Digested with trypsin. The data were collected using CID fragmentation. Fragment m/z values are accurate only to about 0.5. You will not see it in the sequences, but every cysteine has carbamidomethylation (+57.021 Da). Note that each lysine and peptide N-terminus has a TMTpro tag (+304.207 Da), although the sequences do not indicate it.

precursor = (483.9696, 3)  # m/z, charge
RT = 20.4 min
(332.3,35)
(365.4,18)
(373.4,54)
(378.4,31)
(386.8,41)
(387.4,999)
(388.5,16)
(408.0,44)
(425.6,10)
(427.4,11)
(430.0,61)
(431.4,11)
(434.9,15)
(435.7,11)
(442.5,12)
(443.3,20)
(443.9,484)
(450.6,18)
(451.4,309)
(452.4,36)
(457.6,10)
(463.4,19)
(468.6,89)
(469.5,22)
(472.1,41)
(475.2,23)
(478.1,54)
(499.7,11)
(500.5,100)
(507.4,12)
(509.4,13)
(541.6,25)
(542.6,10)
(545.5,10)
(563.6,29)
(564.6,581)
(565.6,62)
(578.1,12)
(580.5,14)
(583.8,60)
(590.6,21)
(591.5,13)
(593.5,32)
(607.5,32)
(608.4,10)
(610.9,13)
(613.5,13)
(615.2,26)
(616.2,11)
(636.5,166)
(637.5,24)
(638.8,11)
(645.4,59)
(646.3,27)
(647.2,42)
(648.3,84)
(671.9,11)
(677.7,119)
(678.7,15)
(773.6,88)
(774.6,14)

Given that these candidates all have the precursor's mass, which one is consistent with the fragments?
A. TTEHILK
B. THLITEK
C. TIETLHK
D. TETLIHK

Answer A: TTEHILK.

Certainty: probable, 95%
Fragment matches: 387.4 b4^2 | 408.0 y4^2 | 443.9 b5^2 | 451.4 y1 | 452.4 y1 13C | 500.5 b6^2 | 564.6 y2 | 565.6 y2 13C | 636.5 b3 | 637.5 b3 13C | 677.7 y3 | 678.7 y3 13C | 773.6 b4 | 774.6 b4 13C